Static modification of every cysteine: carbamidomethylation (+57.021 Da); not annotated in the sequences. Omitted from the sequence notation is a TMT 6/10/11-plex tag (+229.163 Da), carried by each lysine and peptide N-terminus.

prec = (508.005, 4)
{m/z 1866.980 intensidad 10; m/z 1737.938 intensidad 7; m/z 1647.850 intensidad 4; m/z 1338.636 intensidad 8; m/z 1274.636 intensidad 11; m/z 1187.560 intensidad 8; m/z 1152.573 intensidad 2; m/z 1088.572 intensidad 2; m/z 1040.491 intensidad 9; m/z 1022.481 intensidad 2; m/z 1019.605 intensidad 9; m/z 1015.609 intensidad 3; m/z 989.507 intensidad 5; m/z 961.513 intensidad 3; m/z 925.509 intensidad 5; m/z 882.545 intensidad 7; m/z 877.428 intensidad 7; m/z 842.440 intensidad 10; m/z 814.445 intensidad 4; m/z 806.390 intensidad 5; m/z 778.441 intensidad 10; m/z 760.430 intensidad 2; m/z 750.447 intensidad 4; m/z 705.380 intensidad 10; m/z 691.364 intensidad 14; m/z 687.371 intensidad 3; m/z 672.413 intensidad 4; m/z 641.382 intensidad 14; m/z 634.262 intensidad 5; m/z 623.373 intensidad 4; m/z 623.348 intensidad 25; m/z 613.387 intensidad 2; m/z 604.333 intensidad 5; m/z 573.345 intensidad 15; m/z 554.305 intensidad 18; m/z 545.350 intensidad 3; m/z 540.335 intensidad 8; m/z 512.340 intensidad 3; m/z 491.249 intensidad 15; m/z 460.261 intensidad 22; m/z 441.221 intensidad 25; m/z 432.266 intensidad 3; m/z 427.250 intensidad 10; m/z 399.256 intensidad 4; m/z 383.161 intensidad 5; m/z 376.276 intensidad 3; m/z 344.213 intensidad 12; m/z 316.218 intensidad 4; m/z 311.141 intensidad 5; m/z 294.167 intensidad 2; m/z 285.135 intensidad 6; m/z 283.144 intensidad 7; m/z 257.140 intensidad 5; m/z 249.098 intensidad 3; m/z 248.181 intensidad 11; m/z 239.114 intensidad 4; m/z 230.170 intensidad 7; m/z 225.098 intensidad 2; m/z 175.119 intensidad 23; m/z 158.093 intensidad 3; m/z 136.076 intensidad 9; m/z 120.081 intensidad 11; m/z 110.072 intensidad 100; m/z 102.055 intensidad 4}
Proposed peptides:
1) NM(ox)LTHFYADHIEHR (near certain)
Elemental formula: C87[13C]4H134N25[15N]O25S; Monoisotopic mass: 2027.9839 Da; Backbone bonds with an ion: 12 of 13; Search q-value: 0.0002; Residues the ladder does not order: E12-H13
Assignments: 102.055 (imm E), 110.072 (imm H), 120.081 (imm F), 136.076 (imm Y), 158.093 (y1-NH3), 175.119 (y1), 230.170 (cleaved tag), 239.114 (int TH), 257.140 (int HF-CO), 283.144 (int FY-CO), 285.135 (int HF), 294.167 (y2-H2O), 311.141 (int FY), 316.218 (a1), 344.213 (b1), 427.250 (b2-CH4SO), 441.221 (y3), 491.249 (b2), 540.335 (b3-CH4SO), 554.305 (y4), 604.333 (b3), 641.382 (b4-CH4SO), 687.371 (b4-H2O), 691.364 (y5), 705.380 (b4), 778.441 (b5-CH4SO), 806.390 (y6), 814.445 (a5), 842.440 (b5), 877.428 (y7), 925.509 (b6-CH4SO), 961.513 (a6), 989.507 (b6), 1022.481 (y8-H2O), 1040.491 (y8), 1088.572 (b7-CH4SO), 1152.573 (b7), 1187.560 (y9), 1274.636 (b9-CH4SO), 1338.636 (b9)

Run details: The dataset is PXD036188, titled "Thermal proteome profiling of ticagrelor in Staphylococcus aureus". Sample: Staphylococcus aureus. Two-dimensional thermal proteome profiling (temperature and ticagrelor concentration) was used to find proteins whose stability or abundance changes when Staphylococcus aureus lysate or live cells are exposed to the antiplatelet drug ticagrelor. This was part of a study of drug combinations in Gram-positive bacteria, where ticagrelor synergised with cationic antibiotics. Conditions of this sample: tmt mix: ticagrelor doses and temperatures (2D thermal proteome profiling). The peptides result from digestion with trypsin. Instrument | Q Exactive.